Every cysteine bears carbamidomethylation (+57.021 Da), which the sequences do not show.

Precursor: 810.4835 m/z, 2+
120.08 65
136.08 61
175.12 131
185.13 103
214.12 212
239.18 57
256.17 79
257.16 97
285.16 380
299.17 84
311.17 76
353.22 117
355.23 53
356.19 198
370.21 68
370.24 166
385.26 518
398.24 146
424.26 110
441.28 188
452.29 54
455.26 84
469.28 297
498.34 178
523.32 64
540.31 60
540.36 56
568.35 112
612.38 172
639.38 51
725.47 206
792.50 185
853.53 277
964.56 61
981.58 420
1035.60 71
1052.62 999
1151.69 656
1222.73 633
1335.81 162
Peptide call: GGVALAVAQQLNLPIR
Probability: 0.99
Molecular formula: C72H126N22O20
Calculated mass: 1618.9519 Da
Precursor mass error: +0.4 ppm
Matched intensity: 87%
Bonds covered: 12 of 15
Protein match: Signal recognition particle receptor FtsY (ftsY, P73930)
Precursor neutral mass: 1618.952 Da
Order not fixed by the main ion series: G1-V3, P14-I15
Labelled peaks:
120.08 65 unknown
136.08 61 unknown
175.12 131 y1
185.13 103 internal AL
214.12 212 b3
239.18 57 unknown
256.17 79 internal ALA
257.16 97 a4
285.16 380 b4
299.17 84 internal VAQ
311.17 76 unknown
353.22 117 unknown
355.23 53 internal VALA
356.19 198 internal QLN
370.21 68 internal QQL
370.24 166 a5
385.26 518 y3
398.24 146 b5
424.26 110 unknown
441.28 188 a6
452.29 54 unknown
455.26 84 unknown
469.28 297 b6
498.34 178 y4
523.32 64 unknown
540.31 60 unknown
540.36 56 unknown
568.35 112 b7
612.38 172 y5
639.38 51 b8
725.47 206 y6
792.50 185 unknown
853.53 277 y7
964.56 61 y8-NH3
981.58 420 y8
1035.60 71 y9-NH3
1052.62 999 y9
1151.69 656 y10
1222.73 633 y11
1335.81 162 y12

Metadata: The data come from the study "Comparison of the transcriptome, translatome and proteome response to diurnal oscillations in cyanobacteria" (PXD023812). Organism: Synechocystis sp. PCC 6803 substr. GT-I. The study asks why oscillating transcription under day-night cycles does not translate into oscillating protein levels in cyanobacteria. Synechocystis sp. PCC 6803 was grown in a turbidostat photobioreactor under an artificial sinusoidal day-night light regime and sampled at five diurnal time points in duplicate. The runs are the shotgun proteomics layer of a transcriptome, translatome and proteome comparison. Peptides were produced with trypsin as the protease. Instrument and fragmentation method: Q Exactive HF, HCD.